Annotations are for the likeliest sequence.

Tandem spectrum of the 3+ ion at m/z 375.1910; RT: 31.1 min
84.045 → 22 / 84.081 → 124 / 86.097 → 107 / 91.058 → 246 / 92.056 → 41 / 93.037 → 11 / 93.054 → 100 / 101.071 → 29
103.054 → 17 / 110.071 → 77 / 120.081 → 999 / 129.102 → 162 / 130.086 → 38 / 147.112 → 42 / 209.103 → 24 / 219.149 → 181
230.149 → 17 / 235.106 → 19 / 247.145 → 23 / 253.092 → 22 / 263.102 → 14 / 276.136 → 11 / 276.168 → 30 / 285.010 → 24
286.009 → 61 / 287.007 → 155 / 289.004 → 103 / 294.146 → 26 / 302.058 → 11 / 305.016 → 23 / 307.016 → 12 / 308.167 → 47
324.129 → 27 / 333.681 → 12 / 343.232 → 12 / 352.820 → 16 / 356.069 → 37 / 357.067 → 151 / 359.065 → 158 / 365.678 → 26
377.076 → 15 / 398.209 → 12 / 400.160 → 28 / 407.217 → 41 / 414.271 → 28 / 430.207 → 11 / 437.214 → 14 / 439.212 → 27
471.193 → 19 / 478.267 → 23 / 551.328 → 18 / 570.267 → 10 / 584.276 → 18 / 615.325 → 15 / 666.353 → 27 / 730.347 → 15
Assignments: y1+ (147.112), y2+ (294.146), y4+ (478.267), y5+ (615.325), y5++ (308.167), y6+ (730.347), y6++ (365.678), y7++ (439.212), b2+ (247.145), y1-H2O+ (129.102), y1-NH3+ (130.086), y2-CH4SO+ (230.149), y2-H2O+ (276.136), y3-CH4SO+ (343.232), y4-CH4SO+ (414.271), y5-CH4SO+ (551.328), y5-CH4SO++ (276.168), y6-CH4SO+ (666.353), y6-CH4SO++ (333.681), y7-CH4SO++ (407.217), y7-H2O++ (430.207), a2+ (219.149), internal-HA (209.103), internal-FD-CO (235.106), internal-DH (253.092), internal-FD (263.102), internal-DHA (324.129), internal-FDH (400.160), internal-DHAL (437.214), internal-FDHA (471.193), imm K-NH3 (84.081), imm L/I (86.097), imm H (110.071), imm F (120.081)
Leading candidate: FVFDHALM(+15.99)K [99%]
Chemical formula: C53H78N12O13S
Intensity explained: 64%
Bonds covered: 6 of 8
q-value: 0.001
From protein: Lathosterol oxidase (SC5D, O75845)
Protein's organism: Homo sapiens
Observed mass: 1122.551 Da

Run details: Sampled organism(s): Homo sapiens. Conditions of this sample: material: kidney tumour tissue; clinical group: renal cell carcinoma; extract: HLA class I immunopeptides (W6/32 immunoprecipitation); fraction: 4. Which protease was used? None; the peptides were measured undigested. Acquisition instrument: Q Exactive HF.